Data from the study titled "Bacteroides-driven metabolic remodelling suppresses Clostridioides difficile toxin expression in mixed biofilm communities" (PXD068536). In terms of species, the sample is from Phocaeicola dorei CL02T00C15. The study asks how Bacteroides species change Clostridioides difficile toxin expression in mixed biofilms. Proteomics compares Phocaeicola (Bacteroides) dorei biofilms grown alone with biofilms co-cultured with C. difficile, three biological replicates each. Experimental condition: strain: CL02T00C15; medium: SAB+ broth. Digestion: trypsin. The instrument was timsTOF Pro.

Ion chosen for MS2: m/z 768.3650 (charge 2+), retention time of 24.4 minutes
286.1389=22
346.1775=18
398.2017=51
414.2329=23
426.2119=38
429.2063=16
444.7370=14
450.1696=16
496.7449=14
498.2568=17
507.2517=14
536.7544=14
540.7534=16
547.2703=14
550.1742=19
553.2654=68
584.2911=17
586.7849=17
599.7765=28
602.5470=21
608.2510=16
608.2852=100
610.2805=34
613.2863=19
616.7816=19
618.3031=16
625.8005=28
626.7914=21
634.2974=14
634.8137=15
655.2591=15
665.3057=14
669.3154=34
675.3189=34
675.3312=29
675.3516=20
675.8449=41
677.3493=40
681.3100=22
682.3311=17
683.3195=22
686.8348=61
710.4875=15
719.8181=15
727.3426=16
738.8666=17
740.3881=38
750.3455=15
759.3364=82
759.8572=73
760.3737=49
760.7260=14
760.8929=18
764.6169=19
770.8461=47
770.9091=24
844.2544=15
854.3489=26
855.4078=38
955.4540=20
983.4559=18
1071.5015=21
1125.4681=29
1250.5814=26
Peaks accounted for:
498.2568: y3 +WHR
740.3881: y5 +KN
855.4078: y6 +D
1071.5015: y8 +SE
586.7849: y9 2+ +T
686.8348: y11 2+ +TV
681.3100: b6
346.1775: b3-H2O
759.8572: precursor-NH3 2+
Rank 1: YTVTSEDKNWHR, confident
PTMs: none | Elemental formula: C67H98N20O22 | Monoisotopic mass: 1534.7165 Da | Matched intensity: 18% | Cleavages seen: 6 of 11 | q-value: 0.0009 | Precursor neutral mass: 1534.715 Da | Residues the ladder does not order: T2-V3, S5-E6, K8-N9, W10-R12